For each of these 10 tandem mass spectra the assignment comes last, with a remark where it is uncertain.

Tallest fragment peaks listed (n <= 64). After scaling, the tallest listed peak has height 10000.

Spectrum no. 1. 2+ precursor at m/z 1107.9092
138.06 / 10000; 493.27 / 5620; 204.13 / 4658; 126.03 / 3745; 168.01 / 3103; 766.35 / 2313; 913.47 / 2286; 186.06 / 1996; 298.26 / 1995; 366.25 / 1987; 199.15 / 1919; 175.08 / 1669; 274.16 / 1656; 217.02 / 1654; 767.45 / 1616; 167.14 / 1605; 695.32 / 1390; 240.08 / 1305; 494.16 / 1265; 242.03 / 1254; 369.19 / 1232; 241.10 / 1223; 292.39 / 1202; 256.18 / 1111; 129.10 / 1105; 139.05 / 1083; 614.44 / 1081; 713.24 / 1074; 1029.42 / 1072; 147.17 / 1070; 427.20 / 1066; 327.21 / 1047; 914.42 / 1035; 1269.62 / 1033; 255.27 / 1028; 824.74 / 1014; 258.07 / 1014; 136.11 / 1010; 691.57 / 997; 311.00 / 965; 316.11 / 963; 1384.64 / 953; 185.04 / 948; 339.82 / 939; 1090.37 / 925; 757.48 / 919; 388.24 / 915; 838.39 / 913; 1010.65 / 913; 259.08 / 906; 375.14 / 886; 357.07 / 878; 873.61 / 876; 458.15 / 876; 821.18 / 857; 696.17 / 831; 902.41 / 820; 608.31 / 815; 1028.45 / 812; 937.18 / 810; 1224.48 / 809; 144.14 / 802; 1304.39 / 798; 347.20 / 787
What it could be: not identified
Measured neutral mass: 2213.804 Da

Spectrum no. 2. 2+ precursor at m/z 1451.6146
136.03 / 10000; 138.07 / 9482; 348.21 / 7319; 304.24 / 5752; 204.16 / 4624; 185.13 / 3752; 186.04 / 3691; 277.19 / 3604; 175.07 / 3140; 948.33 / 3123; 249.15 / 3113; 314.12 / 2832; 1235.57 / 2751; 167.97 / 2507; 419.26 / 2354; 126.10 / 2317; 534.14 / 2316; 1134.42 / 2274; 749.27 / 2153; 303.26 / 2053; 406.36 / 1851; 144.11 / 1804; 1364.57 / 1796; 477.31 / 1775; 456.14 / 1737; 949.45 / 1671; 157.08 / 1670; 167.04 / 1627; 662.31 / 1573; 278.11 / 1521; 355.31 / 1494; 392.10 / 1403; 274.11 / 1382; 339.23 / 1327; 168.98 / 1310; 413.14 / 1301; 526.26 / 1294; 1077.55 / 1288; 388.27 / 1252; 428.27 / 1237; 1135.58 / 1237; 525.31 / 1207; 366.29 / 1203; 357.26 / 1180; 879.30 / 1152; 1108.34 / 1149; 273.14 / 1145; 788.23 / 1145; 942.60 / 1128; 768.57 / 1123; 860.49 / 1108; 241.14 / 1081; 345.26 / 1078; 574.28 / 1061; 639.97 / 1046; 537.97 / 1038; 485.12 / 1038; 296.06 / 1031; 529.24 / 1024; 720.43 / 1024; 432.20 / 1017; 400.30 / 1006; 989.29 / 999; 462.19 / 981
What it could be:
  ALYLEPSDGVS[+79.9663]PTQETGEAQSQDDER, more likely than not
  ALYLEPSDGVSPT[+79.9663]QETGEAQSQDDER, less likely
  ALYLEPS[+79.9663]DGVSPTQETGEAQSQDDER, less likely
Measured neutral mass: 2901.215 Da
Annotated peaks for the first candidate:
136.03 / 10000 <immonium Y>; 138.07 / 9482 <?>; 348.21 / 7319 <b_3>; 304.24 / 5752 <y_2>; 204.16 / 4624 <?>; 185.13 / 3752 <b_2>; 186.04 / 3691 <?>; 277.19 / 3604 <?>; 175.07 / 3140 <y_1>; 948.33 / 3123 <y_8>; 249.15 / 3113 <?>; 314.12 / 2832 <?>; 1235.57 / 2751 <y_11>; 167.97 / 2507 <?>; 419.26 / 2354 <y_3>; 126.10 / 2317 <?>; 534.14 / 2316 <y_4>; 1134.42 / 2274 <y_10>; 749.27 / 2153 <y_6>; 303.26 / 2053 <?>; 406.36 / 1851 <?>; 144.11 / 1804 <?>; 1364.57 / 1796 <y_12>; 477.31 / 1775 <?>; 456.14 / 1737 <?>; 949.45 / 1671 <y_8 isotope>; 157.08 / 1670 <a_2 or y_1-H2O>; 167.04 / 1627 <b_2-H2O>; 662.31 / 1573 <y_5>; 278.11 / 1521 <?>; 355.31 / 1494 <?>; 392.10 / 1403 <?>; 274.11 / 1382 <?>; 339.23 / 1327 <?>; 168.98 / 1310 <?>; 413.14 / 1301 <?>; 526.26 / 1294 <?>; 1077.55 / 1288 <y_9>; 388.27 / 1252 <?>; 428.27 / 1237 <?>; 1135.58 / 1237 <y_10 isotope>; 525.31 / 1207 <?>; 366.29 / 1203 <?>; 357.26 / 1180 <?>; 879.30 / 1152 <?>; 1108.34 / 1149 <y_20 2+ or y_21-H3PO4 2+>; 273.14 / 1145 <?>; 788.23 / 1145 <?>; 942.60 / 1128 <?>; 768.57 / 1123 <?>; 860.49 / 1108 <?>; 241.14 / 1081 <?>; 345.26 / 1078 <?>; 574.28 / 1061 <?>; 639.97 / 1046 <?>; 537.97 / 1038 <?>; 485.12 / 1038 <?>; 296.06 / 1031 <?>; 529.24 / 1024 <?>; 720.43 / 1024 <?>; 432.20 / 1017 <?>; 400.30 / 1006 <?>; 989.29 / 999 <?>; 462.19 / 981 <?>

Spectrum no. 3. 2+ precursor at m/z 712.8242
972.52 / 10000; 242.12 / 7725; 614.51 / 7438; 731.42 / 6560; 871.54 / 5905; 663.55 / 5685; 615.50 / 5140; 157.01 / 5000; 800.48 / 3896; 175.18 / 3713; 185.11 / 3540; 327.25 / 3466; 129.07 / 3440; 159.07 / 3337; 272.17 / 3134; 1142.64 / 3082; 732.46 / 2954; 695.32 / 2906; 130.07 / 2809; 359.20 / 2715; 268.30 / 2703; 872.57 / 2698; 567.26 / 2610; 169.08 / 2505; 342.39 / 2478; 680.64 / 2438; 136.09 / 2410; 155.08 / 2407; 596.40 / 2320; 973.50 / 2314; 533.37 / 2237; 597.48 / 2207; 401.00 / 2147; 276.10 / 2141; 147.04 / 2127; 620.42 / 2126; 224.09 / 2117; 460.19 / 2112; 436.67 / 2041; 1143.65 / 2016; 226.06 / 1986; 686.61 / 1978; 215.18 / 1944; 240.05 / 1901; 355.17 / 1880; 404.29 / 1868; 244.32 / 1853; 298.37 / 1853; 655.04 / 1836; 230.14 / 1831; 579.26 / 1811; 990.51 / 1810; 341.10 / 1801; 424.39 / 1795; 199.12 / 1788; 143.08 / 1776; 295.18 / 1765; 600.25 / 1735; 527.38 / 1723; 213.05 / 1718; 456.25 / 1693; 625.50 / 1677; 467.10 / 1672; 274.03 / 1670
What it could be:
  SPGLTAS[+79.9663]PTSSPSR, highly likely
Calculated mass: 1423.6344 Da; Cleavages seen: 9 of 13; Measured neutral mass: 1423.634 Da
Annotated peaks:
972.52 / 10000 <y_10-H3PO4>; 242.12 / 7725 <b_3>; 614.51 / 7438 <?>; 731.42 / 6560 <y_7>; 871.54 / 5905 <y_9-H3PO4>; 663.55 / 5685 <parent-H3PO4 2+>; 615.50 / 5140 <?>; 157.01 / 5000 <a_2>; 800.48 / 3896 <y_8-H3PO4>; 175.18 / 3713 <y_1>; 185.11 / 3540 <b_2>; 327.25 / 3466 <a_4>; 129.07 / 3440 <?>; 159.07 / 3337 <?>; 272.17 / 3134 <?>; 1142.64 / 3082 <y_12-H3PO4>; 732.46 / 2954 <y_7 isotope>; 695.32 / 2906 <?>; 130.07 / 2809 <?>; 359.20 / 2715 <y_3>; 268.30 / 2703 <?>; 872.57 / 2698 <y_9-H3PO4 isotope>; 567.26 / 2610 <?>; 169.08 / 2505 <?>; 342.39 / 2478 <?>; 680.64 / 2438 <?>; 136.09 / 2410 <?>; 155.08 / 2407 <?>; 596.40 / 2320 <b_7-H3PO4>; 973.50 / 2314 <y_10-H3PO4 isotope>; 533.37 / 2237 <y_5>; 597.48 / 2207 <?>; 401.00 / 2147 <?>; 276.10 / 2141 <?>; 147.04 / 2127 <?>; 620.42 / 2126 <?>; 224.09 / 2117 <b_3-H2O>; 460.19 / 2112 <?>; 436.67 / 2041 <?>; 1143.65 / 2016 <y_12-H3PO4 isotope>; 226.06 / 1986 <?>; 686.61 / 1978 <?>; 215.18 / 1944 <?>; 240.05 / 1901 <?>; 355.17 / 1880 <b_4>; 404.29 / 1868 <?>; 244.32 / 1853 <?>; 298.37 / 1853 <?>; 655.04 / 1836 <?>; 230.14 / 1831 <?>; 579.26 / 1811 <?>; 990.51 / 1810 <?>; 341.10 / 1801 <?>; 424.39 / 1795 <?>; 199.12 / 1788 <?>; 143.08 / 1776 <?>; 295.18 / 1765 <?>; 600.25 / 1735 <?>; 527.38 / 1723 <b_6>; 213.05 / 1718 <?>; 456.25 / 1693 <b_5>; 625.50 / 1677 <?>; 467.10 / 1672 <?>; 274.03 / 1670 <?>

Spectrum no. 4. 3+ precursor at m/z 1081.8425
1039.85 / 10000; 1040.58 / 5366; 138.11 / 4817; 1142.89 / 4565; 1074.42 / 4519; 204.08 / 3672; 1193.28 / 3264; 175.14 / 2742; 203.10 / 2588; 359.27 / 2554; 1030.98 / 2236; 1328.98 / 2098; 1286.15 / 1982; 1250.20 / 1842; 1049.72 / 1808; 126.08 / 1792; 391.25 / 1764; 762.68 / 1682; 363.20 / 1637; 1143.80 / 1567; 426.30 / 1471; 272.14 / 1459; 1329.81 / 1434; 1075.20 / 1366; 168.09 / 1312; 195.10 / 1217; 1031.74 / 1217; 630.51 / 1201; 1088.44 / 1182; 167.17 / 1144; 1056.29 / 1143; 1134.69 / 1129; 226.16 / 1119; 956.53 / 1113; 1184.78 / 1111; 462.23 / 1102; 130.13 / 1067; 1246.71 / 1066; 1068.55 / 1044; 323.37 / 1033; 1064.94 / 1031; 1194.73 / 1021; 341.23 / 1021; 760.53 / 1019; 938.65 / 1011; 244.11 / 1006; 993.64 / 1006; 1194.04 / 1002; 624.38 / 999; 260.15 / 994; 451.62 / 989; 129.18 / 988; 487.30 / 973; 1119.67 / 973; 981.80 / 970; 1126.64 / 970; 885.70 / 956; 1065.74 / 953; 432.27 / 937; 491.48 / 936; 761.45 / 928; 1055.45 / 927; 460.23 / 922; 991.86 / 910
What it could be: no reliable match
Measured neutral mass: 3242.506 Da

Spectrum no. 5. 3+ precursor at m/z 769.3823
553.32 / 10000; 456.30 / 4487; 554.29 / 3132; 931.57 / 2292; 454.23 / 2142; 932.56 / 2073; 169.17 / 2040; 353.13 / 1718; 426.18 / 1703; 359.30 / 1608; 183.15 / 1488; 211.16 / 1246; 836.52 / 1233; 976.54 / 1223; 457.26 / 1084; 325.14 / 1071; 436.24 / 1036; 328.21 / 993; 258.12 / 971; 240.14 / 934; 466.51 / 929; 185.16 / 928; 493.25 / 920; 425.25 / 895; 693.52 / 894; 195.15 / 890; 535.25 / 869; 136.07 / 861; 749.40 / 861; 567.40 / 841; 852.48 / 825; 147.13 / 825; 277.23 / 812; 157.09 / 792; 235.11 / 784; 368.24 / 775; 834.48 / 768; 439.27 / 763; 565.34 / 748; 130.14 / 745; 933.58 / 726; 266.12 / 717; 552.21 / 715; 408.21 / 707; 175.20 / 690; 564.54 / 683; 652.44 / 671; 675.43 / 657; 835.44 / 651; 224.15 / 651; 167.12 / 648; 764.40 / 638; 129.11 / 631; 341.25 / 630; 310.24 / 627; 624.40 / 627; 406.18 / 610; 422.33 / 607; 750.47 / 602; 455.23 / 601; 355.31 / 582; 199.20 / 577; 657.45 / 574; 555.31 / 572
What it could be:
  LPPASTPTSPSS[+79.9663]PGLSPVPPPDK, more likely than not
  LPPASTPTSPS[+79.9663]SPGLSPVPPPDK, less likely
  LPPASTPTS[+79.9663]PSSPGLSPVPPPDK, less likely
Measured neutral mass: 2305.125 Da
Annotated peaks for the first candidate:
553.32 / 10000 <y_5>; 456.30 / 4487 <y_4>; 554.29 / 3132 <y_5 isotope>; 931.57 / 2292 <b_10-H2O or y_9-H2O>; 454.23 / 2142 <?>; 932.56 / 2073 <?>; 169.17 / 2040 <?>; 353.13 / 1718 <?>; 426.18 / 1703 <?>; 359.30 / 1608 <y_3>; 183.15 / 1488 <a_2>; 211.16 / 1246 <b_2>; 836.52 / 1233 <y_8>; 976.54 / 1223 <?>; 457.26 / 1084 <y_4 isotope>; 325.14 / 1071 <?>; 436.24 / 1036 <?>; 328.21 / 993 <?>; 258.12 / 971 <?>; 240.14 / 934 <?>; 466.51 / 929 <?>; 185.16 / 928 <?>; 493.25 / 920 <?>; 425.25 / 895 <?>; 693.52 / 894 <?>; 195.15 / 890 <?>; 535.25 / 869 <y_5-H2O>; 136.07 / 861 <?>; 749.40 / 861 <y_7>; 567.40 / 841 <b_6>; 852.48 / 825 <b_9>; 147.13 / 825 <y_1>; 277.23 / 812 <y_5 2+>; 157.09 / 792 <?>; 235.11 / 784 <?>; 368.24 / 775 <?>; 834.48 / 768 <b_9-H2O>; 439.27 / 763 <y_4-NH3>; 565.34 / 748 <?>; 130.14 / 745 <y_1-NH3>; 933.58 / 726 <?>; 266.12 / 717 <?>; 552.21 / 715 <?>; 408.21 / 707 <?>; 175.20 / 690 <?>; 564.54 / 683 <?>; 652.44 / 671 <y_6>; 675.43 / 657 <?>; 835.44 / 651 <?>; 224.15 / 651 <?>; 167.12 / 648 <?>; 764.40 / 638 <?>; 129.11 / 631 <y_1-H2O>; 341.25 / 630 <y_3-H2O>; 310.24 / 627 <?>; 624.40 / 627 <?>; 406.18 / 610 <?>; 422.33 / 607 <?>; 750.47 / 602 <?>; 455.23 / 601 <?>; 355.31 / 582 <?>; 199.20 / 577 <?>; 657.45 / 574 <?>; 555.31 / 572 <?>

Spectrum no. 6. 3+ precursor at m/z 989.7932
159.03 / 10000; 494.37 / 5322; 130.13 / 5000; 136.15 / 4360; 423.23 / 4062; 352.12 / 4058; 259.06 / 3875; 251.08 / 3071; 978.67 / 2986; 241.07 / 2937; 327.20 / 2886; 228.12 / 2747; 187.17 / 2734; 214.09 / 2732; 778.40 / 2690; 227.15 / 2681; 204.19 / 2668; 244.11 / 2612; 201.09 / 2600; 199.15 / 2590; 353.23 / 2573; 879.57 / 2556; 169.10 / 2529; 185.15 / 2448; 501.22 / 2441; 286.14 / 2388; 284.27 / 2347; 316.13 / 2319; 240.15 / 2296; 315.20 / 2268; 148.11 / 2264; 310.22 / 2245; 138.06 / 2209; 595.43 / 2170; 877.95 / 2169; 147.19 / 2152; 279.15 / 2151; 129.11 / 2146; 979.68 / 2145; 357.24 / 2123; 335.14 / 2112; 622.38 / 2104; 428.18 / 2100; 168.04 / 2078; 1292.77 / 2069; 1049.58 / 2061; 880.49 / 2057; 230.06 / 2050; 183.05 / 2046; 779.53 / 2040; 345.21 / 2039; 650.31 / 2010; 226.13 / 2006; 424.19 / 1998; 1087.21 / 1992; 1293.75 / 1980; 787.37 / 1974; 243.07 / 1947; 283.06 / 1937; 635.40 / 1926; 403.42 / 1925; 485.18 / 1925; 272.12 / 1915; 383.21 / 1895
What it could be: no peptide assigned
Measured neutral mass: 2966.358 Da

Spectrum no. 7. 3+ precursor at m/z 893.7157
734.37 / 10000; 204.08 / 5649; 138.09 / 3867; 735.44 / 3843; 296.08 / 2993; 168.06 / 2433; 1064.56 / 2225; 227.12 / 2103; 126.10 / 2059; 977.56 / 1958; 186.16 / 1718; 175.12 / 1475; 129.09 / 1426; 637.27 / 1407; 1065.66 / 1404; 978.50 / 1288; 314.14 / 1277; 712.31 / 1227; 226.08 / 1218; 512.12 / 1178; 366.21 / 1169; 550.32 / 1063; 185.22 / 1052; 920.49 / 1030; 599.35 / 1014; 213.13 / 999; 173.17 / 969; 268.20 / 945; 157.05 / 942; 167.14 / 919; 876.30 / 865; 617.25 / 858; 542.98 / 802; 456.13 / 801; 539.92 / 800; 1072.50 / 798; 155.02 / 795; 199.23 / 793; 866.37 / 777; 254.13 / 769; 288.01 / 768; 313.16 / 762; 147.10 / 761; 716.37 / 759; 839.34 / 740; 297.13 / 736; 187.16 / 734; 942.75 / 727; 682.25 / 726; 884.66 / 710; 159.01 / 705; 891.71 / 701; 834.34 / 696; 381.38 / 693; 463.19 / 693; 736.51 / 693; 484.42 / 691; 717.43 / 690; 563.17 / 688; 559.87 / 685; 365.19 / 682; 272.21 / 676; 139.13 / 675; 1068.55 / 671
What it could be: not identified
Measured neutral mass: 2678.125 Da

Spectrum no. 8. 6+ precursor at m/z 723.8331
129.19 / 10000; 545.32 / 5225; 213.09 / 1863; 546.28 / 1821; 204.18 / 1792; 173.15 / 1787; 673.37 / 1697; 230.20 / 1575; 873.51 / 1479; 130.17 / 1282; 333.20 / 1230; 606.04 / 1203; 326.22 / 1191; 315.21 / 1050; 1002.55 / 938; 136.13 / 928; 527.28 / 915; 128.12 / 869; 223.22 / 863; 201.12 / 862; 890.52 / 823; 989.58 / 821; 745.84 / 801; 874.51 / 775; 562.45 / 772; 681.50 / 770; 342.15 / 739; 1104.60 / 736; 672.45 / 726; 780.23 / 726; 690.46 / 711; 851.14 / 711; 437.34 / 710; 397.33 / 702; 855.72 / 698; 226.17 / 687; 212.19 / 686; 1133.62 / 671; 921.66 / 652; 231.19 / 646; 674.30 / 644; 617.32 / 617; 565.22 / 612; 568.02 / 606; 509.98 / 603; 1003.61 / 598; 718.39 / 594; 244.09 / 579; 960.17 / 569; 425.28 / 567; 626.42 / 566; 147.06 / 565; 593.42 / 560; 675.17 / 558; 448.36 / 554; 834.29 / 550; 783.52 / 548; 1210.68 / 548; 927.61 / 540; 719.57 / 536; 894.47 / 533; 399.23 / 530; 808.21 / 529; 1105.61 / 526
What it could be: not identified
Measured neutral mass: 4336.955 Da

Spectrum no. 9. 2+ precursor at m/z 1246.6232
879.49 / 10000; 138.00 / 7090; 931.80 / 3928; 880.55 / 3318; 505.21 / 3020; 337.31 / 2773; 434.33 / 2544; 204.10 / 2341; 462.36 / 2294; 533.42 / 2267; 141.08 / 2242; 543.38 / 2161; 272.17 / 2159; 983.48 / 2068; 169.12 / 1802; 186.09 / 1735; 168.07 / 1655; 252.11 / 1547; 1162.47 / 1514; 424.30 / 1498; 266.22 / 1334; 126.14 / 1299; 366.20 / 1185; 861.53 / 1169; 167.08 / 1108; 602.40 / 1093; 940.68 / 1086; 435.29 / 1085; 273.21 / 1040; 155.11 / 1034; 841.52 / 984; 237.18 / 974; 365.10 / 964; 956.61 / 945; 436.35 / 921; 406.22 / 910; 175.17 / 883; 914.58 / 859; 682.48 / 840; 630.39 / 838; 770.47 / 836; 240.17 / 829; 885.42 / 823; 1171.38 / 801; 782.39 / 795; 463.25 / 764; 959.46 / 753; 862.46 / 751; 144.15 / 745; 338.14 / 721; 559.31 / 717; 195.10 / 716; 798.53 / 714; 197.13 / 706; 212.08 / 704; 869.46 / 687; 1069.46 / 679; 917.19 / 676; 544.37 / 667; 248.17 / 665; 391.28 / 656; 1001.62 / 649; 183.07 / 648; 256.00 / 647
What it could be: unidentified
Measured neutral mass: 2491.232 Da

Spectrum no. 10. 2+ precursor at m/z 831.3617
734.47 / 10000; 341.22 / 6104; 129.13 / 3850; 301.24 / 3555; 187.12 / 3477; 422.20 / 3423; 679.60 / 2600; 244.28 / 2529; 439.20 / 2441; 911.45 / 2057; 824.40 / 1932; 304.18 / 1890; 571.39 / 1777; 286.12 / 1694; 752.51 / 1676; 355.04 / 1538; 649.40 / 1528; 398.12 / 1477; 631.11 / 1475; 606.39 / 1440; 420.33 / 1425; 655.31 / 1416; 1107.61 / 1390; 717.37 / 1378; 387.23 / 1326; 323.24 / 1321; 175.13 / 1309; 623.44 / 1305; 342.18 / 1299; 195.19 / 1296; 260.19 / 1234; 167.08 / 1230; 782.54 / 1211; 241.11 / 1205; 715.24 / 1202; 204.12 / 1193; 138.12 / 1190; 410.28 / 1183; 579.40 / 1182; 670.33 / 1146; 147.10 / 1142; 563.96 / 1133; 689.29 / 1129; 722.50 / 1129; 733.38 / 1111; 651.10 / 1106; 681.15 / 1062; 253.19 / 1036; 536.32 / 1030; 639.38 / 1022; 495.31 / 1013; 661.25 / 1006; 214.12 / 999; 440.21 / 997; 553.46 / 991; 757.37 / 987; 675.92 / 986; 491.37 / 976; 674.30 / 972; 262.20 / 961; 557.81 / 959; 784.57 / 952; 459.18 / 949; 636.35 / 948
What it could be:
  DAVTEGNHSPVSS[+79.9663]PGK, highly likely
  DAVTEGNHSPVS[+79.9663]SPGK, less likely
Calculated mass: 1660.7094 Da; Cleavages seen: 9 of 15; Measured neutral mass: 1660.709 Da
Annotated peaks for the first candidate:
734.47 / 10000 <?>; 341.22 / 6104 <?>; 129.13 / 3850 <y_1-H2O>; 301.24 / 3555 <y_3>; 187.12 / 3477 <b_2>; 422.20 / 3423 <?>; 679.60 / 2600 <?>; 244.28 / 2529 <?>; 439.20 / 2441 <?>; 911.45 / 2057 <b_9>; 824.40 / 1932 <b_8>; 304.18 / 1890 <?>; 571.39 / 1777 <?>; 286.12 / 1694 <b_3>; 752.51 / 1676 <?>; 355.04 / 1538 <?>; 649.40 / 1528 <?>; 398.12 / 1477 <?>; 631.11 / 1475 <?>; 606.39 / 1440 <?>; 420.33 / 1425 <?>; 655.31 / 1416 <?>; 1107.61 / 1390 <b_11>; 717.37 / 1378 <?>; 387.23 / 1326 <b_4>; 323.24 / 1321 <?>; 175.13 / 1309 <?>; 623.44 / 1305 <?>; 342.18 / 1299 <?>; 195.19 / 1296 <?>; 260.19 / 1234 <?>; 167.08 / 1230 <?>; 782.54 / 1211 <parent-H3PO4 2+>; 241.11 / 1205 <?>; 715.24 / 1202 <?>; 204.12 / 1193 <y_2>; 138.12 / 1190 <?>; 410.28 / 1183 <?>; 579.40 / 1182 <?>; 670.33 / 1146 <b_7-NH3>; 147.10 / 1142 <y_1>; 563.96 / 1133 <?>; 689.29 / 1129 <?>; 722.50 / 1129 <?>; 733.38 / 1111 <y_7-H2O>; 651.10 / 1106 <?>; 681.15 / 1062 <?>; 253.19 / 1036 <?>; 536.32 / 1030 <?>; 639.38 / 1022 <?>; 495.31 / 1013 <?>; 661.25 / 1006 <?>; 214.12 / 999 <?>; 440.21 / 997 <?>; 553.46 / 991 <?>; 757.37 / 987 <?>; 675.92 / 986 <?>; 491.37 / 976 <?>; 674.30 / 972 <?>; 262.20 / 961 <?>; 557.81 / 959 <?>; 784.57 / 952 <?>; 459.18 / 949 <?>; 636.35 / 948 <y_6-H2O>

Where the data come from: Origin (species): Mus musculus. Instrument for these spectra: Orbitrap Fusion Lumos. MS2 resolution: low (0.5 m/z tolerance).